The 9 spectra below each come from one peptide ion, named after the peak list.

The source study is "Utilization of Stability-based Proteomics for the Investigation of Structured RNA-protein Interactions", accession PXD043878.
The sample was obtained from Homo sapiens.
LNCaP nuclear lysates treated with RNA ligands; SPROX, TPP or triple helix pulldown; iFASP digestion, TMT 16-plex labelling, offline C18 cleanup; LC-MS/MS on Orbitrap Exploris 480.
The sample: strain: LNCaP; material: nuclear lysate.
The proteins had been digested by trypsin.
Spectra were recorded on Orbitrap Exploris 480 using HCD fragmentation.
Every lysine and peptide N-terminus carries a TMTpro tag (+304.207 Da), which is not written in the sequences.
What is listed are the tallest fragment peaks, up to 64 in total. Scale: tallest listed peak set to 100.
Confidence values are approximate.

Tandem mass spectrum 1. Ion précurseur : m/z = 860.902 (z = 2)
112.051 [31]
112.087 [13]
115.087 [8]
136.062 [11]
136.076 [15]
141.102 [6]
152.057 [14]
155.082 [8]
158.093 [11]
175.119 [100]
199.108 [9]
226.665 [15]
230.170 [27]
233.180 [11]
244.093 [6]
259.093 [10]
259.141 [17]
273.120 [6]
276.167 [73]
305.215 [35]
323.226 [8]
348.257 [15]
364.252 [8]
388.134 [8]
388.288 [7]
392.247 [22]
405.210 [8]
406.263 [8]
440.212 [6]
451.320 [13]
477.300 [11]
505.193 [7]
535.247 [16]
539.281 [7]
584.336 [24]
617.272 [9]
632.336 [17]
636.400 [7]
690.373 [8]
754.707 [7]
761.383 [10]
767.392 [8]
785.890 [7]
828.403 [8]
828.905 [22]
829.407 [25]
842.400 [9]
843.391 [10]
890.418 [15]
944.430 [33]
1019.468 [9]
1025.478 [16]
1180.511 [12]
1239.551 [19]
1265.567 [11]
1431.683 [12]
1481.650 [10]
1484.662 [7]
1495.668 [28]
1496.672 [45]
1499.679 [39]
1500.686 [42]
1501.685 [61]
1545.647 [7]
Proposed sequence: SM[Oxidation]YEEEINETR
Reliability: 99%
Modified residues: oxidation on M2
Calculated mass: 1719.7946 Da
Share of listed intensity explained: 41%
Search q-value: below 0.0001
Stretches of unproven order: I7-N8
What each peak is: 175.119 -> y1+ | 276.167 -> y2+ | 405.210 -> y3+ | 632.336 -> y5+ | 761.383 -> y6+ | 890.418 -> y7+ | 1019.468 -> y8+ | 392.247 -> b1+ | 539.281 -> b2+ | 158.093 -> y1-NH3+ | 259.141 -> y2-NH3+ | 1265.567 -> y10-CH4SO+ | 767.392 -> b4-CH4SO+ | 1025.478 -> b6-CH4SO+ | 364.252 -> a1+ | 828.905 -> precursor-CH4SO++ | 388.134 -> internal EEE | 112.087 -> Imm-R-NH3 | 136.076 -> Imm-Y | 305.215 -> cleaved tag | 829.407 -> precursor-CH4SO++ isotope

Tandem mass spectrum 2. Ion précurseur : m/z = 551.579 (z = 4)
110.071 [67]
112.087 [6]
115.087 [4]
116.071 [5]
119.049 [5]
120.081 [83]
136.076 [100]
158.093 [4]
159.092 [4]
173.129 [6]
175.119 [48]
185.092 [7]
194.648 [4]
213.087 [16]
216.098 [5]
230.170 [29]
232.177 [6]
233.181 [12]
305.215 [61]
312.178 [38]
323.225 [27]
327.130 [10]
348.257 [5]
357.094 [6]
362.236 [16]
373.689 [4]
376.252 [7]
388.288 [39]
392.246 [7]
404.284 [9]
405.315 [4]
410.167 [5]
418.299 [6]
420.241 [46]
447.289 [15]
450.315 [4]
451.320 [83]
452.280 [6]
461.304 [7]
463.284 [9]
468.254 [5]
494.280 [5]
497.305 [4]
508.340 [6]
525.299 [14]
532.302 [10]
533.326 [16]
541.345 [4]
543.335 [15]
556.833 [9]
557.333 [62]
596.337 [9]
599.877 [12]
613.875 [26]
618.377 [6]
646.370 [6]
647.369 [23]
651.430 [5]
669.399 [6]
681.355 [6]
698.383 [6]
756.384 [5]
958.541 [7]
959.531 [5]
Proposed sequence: SASMKLPDNTVK
Reliability: 99%
Modified residues: only the fixed ones
Calculated mass: 2202.2864 Da
Share of listed intensity explained: 24%
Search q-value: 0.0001
Stretches of unproven order: S3-M4, P7-N9, T10-V11
What each peak is: 451.320 -> y1+ | 651.430 -> y3+ | 392.246 -> b1+ | 463.284 -> b2+ | 681.355 -> b4+ | 557.333 -> b5++ | 613.875 -> b6++ | 532.302 -> b3-H2O+ | 305.215 -> cleaved tag

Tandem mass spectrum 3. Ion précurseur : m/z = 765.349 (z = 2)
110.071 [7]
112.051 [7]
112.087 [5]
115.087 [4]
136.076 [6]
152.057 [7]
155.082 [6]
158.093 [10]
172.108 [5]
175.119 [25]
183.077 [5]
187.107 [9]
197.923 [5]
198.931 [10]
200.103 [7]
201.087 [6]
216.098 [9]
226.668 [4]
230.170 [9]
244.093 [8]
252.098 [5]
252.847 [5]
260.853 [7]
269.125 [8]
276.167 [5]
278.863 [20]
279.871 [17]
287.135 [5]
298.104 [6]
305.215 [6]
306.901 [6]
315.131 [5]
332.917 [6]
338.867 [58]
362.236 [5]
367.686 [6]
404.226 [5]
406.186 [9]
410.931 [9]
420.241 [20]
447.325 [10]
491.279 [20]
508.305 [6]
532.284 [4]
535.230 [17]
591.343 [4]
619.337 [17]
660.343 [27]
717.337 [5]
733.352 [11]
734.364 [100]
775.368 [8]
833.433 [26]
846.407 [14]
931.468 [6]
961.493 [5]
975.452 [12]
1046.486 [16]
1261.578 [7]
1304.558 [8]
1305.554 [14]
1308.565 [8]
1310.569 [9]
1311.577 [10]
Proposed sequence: GIM[Oxidation]EEDEACGR
Reliability: 90%
Modified residues: oxidation on M3
Calculated mass: 1528.6822 Da
Share of listed intensity explained: 14%
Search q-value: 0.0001
Stretches of unproven order: I2-D6, A8-G10
What each peak is: 175.119 -> y1+ | 406.186 -> y4+ | 535.230 -> y5+ | 362.236 -> b1+ | 158.093 -> y1-NH3+ | 931.468 -> b6-CH4SO+ | 447.325 -> a2+ | 733.352 -> precursor-CH4SO++ | 112.087 -> Imm-R-NH3 | 305.215 -> cleaved tag

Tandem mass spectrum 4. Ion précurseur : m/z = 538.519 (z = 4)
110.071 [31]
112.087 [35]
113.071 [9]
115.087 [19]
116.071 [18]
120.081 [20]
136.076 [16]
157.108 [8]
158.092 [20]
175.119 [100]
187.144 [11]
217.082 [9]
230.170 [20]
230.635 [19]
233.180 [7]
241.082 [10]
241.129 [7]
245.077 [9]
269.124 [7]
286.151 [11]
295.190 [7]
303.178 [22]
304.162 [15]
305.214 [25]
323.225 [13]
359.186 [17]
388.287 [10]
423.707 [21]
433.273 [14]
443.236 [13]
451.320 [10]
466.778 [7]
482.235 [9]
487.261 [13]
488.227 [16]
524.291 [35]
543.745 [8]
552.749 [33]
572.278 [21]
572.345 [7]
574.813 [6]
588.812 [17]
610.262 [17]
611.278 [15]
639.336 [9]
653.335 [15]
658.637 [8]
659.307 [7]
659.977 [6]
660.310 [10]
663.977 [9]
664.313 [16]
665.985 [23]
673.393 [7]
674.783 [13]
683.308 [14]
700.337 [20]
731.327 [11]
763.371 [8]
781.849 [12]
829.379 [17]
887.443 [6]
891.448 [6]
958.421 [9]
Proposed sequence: QRTLEDEEEQERER
Reliability: 99%
Modified residues: only the fixed ones
Calculated mass: 2150.0524 Da
Share of listed intensity explained: 60%
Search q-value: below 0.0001
Stretches of unproven order: Q10-E11
What each peak is: 175.119 -> y1+ | 304.162 -> y2+ | 230.635 -> y3++ | 359.186 -> y5++ | 423.707 -> y6++ | 488.227 -> y7++ | 552.749 -> y8++ | 610.262 -> y9++ | 674.783 -> y10++ | 731.327 -> y11++ | 781.849 -> y12++ | 433.273 -> b1+ | 295.190 -> b2++ | 466.778 -> b5++ | 524.291 -> b6++ | 588.812 -> b7++ | 653.335 -> b8++ | 157.108 -> y1-H2O+ | 158.092 -> y1-NH3+ | 286.151 -> y2-H2O+ | 443.236 -> y3-NH3+ | 572.278 -> y4-NH3+ | 700.337 -> y5-NH3+ | 829.379 -> y6-NH3+ | 958.421 -> y7-NH3+ | 543.745 -> y8-H2O++ | 572.345 -> b2-NH3+ | 673.393 -> b3-NH3+ | 217.082 -> internal ED-CO | 245.077 -> internal ED | 112.087 -> Imm-R-NH3 | 305.214 -> cleaved tag

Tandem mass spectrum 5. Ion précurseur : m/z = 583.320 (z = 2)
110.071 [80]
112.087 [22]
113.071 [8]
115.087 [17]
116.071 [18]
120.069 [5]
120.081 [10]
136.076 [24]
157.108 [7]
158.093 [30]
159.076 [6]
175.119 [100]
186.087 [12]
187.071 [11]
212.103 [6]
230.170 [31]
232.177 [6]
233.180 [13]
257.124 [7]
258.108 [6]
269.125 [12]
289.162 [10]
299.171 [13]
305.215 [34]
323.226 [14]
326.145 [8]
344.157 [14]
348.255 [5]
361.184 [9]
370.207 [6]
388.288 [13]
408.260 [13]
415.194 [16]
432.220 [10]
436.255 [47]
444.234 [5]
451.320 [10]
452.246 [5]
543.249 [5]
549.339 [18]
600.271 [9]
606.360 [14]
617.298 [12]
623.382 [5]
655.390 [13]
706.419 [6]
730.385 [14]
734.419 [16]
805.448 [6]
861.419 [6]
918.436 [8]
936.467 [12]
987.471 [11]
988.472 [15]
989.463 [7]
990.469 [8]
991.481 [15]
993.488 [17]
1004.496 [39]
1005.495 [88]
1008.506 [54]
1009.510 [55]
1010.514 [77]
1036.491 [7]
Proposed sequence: MLGQAGER
Reliability: 99%
Modified residues: only the fixed ones
Calculated mass: 1164.6246 Da
Share of listed intensity explained: 35%
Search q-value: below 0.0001
Stretches of unproven order: G6-E7
What each peak is: 175.119 -> y1+ | 361.184 -> y3+ | 432.220 -> y4+ | 617.298 -> y6+ | 730.385 -> y7+ | 436.255 -> b1+ | 549.339 -> b2+ | 606.360 -> b3+ | 734.419 -> b4+ | 157.108 -> y1-H2O+ | 158.093 -> y1-NH3+ | 344.157 -> y3-NH3+ | 415.194 -> y4-NH3+ | 543.249 -> y5-NH3+ | 600.271 -> y6-NH3+ | 408.260 -> a1+ | 257.124 -> internal GQA | 258.108 -> internal AGE | 299.171 -> internal LGQ | 370.207 -> internal LGQA | 112.087 -> Imm-R-NH3 | 305.215 -> cleaved tag

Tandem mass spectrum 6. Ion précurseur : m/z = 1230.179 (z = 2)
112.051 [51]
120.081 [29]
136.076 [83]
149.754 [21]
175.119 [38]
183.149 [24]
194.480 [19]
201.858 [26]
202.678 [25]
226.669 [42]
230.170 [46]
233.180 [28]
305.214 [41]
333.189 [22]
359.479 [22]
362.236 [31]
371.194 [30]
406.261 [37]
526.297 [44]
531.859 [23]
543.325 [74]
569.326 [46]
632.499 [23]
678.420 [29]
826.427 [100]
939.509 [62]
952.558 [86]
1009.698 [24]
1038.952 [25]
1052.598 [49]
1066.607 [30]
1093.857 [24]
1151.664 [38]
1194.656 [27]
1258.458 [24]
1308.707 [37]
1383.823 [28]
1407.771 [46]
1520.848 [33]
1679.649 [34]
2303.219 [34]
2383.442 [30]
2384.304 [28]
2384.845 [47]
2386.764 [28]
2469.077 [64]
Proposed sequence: TYQELLVNQNPIAQPLASR
Reliability: 99%
Modified residues: only the fixed ones
Calculated mass: 2458.3505 Da
Share of listed intensity explained: 53%
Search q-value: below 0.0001
Stretches of unproven order: Q3-E4, P11-Q14, P15-L16, A17-S18
What each peak is: 175.119 -> y1+ | 333.189 -> y3+ | 543.325 -> y5+ | 952.558 -> y9+ | 1066.607 -> y10+ | 1194.656 -> y11+ | 1308.707 -> y12+ | 1407.771 -> y13+ | 1520.848 -> y14+ | 406.261 -> b1+ | 569.326 -> b2+ | 826.427 -> b4+ | 939.509 -> b5+ | 1052.598 -> b6+ | 1151.664 -> b7+ | 526.297 -> y5-NH3+ | 371.194 -> internal QEL | 136.076 -> Imm-Y | 305.214 -> cleaved tag

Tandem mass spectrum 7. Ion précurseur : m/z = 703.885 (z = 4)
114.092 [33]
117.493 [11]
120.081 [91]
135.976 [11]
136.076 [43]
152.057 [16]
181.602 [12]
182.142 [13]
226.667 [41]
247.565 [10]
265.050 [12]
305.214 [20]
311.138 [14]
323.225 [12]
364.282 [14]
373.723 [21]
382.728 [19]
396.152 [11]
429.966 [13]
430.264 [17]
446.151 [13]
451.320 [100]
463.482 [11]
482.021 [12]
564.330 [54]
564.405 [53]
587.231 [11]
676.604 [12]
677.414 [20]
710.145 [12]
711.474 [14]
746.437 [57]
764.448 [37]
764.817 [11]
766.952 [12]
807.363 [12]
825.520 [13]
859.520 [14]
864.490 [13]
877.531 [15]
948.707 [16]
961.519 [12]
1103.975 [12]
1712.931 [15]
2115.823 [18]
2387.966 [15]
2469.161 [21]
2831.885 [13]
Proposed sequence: STAISLFYELSENDLNFIK
Reliability: 90%
Modified residues: only the fixed ones
Calculated mass: 2811.5192 Da
Share of listed intensity explained: 53%
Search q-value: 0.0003
Stretches of unproven order: S1-A3, F7-L15
What each peak is: 451.320 -> y1+ | 564.405 -> y2+ | 711.474 -> y3+ | 825.520 -> y4+ | 564.330 -> b3+ | 677.414 -> b4+ | 764.448 -> b5+ | 877.531 -> b6+ | 746.437 -> b5-H2O+ | 859.520 -> b6-H2O+ | 311.138 -> internal FY | 446.151 -> internal SEND | 120.081 -> Imm-F | 136.076 -> Imm-Y | 305.214 -> cleaved tag

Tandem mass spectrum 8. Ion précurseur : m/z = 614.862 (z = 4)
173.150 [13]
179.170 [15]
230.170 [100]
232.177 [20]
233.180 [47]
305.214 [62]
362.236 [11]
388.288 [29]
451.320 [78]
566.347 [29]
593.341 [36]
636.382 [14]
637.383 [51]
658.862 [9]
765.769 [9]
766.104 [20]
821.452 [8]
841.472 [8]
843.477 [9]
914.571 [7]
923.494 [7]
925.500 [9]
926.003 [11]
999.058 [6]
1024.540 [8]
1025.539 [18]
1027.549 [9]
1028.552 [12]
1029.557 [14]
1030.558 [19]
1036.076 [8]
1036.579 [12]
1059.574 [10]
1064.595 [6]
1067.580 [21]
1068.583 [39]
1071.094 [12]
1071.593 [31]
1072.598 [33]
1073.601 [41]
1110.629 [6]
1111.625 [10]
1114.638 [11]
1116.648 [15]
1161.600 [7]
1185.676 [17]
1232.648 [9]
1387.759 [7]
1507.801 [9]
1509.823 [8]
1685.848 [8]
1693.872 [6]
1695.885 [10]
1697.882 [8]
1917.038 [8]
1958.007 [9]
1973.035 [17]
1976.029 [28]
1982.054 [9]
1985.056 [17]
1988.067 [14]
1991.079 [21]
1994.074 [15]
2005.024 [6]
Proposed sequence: GKFEDMAKADK
Reliability: 99%
Modified residues: only the fixed ones
Calculated mass: 2455.4251 Da
Share of listed intensity explained: 27%
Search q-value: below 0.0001
Stretches of unproven order: K2-D5
What each peak is: 451.320 -> y1+ | 566.347 -> y2+ | 637.383 -> y3+ | 636.382 -> y6++ | 362.236 -> b1+ | 1185.676 -> b5+ | 593.341 -> b5++ | 658.862 -> b6++ | 1387.759 -> b7+ | 305.214 -> cleaved tag

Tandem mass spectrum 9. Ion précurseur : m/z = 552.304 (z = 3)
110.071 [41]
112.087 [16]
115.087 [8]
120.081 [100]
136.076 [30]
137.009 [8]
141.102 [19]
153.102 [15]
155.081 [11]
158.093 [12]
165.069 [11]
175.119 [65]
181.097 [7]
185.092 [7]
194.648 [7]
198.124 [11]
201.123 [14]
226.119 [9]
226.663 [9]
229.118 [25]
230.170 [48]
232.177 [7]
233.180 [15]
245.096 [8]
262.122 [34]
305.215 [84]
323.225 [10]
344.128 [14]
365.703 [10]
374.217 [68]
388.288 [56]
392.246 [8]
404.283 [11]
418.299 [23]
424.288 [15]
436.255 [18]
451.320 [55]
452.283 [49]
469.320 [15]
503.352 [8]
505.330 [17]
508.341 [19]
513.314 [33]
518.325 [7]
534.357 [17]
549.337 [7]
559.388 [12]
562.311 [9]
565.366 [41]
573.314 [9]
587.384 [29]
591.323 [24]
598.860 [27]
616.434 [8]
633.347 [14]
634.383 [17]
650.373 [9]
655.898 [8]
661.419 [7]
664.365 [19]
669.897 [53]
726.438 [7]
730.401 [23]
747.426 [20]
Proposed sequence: FLPMDPATFRR
Reliability: 99%
Modified residues: only the fixed ones
Calculated mass: 1653.8986 Da
Share of listed intensity explained: 39%
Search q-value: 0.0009
Stretches of unproven order: P3-D5, A7-R10
What each peak is: 175.119 -> y1+ | 650.373 -> y5+ | 747.426 -> y6+ | 374.217 -> y6++ | 452.283 -> b1+ | 565.366 -> b2+ | 158.093 -> y1-NH3+ | 562.311 -> y4-NH3+ | 633.347 -> y5-NH3+ | 730.401 -> y6-NH3+ | 365.703 -> y6-NH3++ | 424.288 -> a1+ | 344.128 -> internal PMD | 573.314 -> internal PATFR | 112.087 -> Imm-R-NH3 | 120.081 -> Imm-F | 305.215 -> cleaved tag